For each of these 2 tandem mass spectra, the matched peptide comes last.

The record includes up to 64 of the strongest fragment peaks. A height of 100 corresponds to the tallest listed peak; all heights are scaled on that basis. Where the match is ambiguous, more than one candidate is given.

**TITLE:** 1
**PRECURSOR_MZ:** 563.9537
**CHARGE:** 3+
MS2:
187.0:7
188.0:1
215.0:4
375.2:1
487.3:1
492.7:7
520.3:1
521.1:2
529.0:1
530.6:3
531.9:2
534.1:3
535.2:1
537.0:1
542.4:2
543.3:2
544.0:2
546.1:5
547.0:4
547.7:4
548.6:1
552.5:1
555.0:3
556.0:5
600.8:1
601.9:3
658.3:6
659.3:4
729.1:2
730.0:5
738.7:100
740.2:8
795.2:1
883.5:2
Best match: TIC[+57.0215]DSSVSTHDLKVK (90%)
Modifications: carbamidomethylation on C3
Neutral mass: 1688.839 Da
Order not shown by the fragments: D4-K15
Identified fragments: a2 at 187.0, b2 at 215.0, y13^3 at 492.7, y14^3 at 530.6, y12^2 at 658.3, y13^2 at 738.7

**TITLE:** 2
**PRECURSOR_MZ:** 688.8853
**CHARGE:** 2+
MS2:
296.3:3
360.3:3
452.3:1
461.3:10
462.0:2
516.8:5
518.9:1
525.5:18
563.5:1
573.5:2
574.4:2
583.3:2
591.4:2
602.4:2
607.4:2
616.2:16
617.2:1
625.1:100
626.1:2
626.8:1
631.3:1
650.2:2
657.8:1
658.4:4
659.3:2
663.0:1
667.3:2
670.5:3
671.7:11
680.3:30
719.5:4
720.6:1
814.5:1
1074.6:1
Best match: VLDTNDRFLRK (99%)
Modifications: none
Neutral mass: 1375.756 Da
Order not shown by the fragments: V1-D6, R7-R10
Identified fragments: y5^2 at 360.3, y8^2 or b5-H2O at 525.5, b10^2 at 616.2, b6 at 658.4, b6 M+1 at 659.3, precursor-H2O^2 at 680.3, y5 at 719.5, y5 M+1 at 720.6

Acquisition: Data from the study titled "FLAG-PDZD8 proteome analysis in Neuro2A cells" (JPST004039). Species of origin: Mus musculus. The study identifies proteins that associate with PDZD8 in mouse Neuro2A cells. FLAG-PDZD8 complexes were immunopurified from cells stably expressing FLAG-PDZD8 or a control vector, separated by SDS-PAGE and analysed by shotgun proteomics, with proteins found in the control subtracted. Anti-FLAG immunoprecipitation from whole-cell extracts, SDS-PAGE with silver staining, shotgun LC-MS/MS on an LTQ Orbitrap. Peptides were produced with trypsin as the protease. Tandem mass spectra were obtained on LTQ Orbitrap. Expect fragment mass errors of up to 0.5 m/z.